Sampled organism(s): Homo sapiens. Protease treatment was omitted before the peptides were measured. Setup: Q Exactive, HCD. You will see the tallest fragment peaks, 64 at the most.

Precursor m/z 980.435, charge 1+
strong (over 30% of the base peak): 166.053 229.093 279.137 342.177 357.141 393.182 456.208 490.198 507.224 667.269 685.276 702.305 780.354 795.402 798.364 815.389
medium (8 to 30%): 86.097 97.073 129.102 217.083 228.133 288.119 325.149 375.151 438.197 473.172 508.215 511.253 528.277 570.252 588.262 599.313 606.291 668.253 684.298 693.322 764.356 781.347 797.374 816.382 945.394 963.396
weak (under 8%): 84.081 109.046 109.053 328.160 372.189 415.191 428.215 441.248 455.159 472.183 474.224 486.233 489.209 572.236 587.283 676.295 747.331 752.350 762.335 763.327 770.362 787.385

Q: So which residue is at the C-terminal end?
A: Methionine (M)

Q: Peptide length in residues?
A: Residues: 9.

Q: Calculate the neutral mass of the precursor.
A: Neutral mass = 1 × (m/z − 1.00728) = 979.428 Da.

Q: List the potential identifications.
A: SEASVNNLM(+15.99) - 0.99

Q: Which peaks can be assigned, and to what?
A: y1 at 166.053 | y2 at 279.137 | y3 at 393.182 | y4 at 507.224 | y5 at 606.291 | y6 at 693.322 | y7 at 764.356 | b2 at 217.083 | b3 at 288.119 | b4 at 375.151 | b5 at 474.224 | b6 at 588.262 | b7 at 702.305 | b8 at 815.389 | y4-H2O at 489.209 | y4-NH3 at 490.198 | y6-NH3 at 676.295 | y7-NH3 at 747.331 | b4-H2O at 357.141 | b5-H2O at 456.208 | b6-H2O at 570.252 | b7-H2O at 684.298 | b7-NH3 at 685.276 | b8-H2O at 797.374 | b8-NH3 at 798.364 | internal NL at 228.133 | internal NN at 229.093 | internal VNN at 328.160 | internal NNL at 342.177 | internal ASVN at 372.189 | internal SVNN at 415.191 | internal VNNL at 441.248 | imm. L/I at 86.097

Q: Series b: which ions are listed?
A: b2, b3, b4, b5, b6, b7 and b8.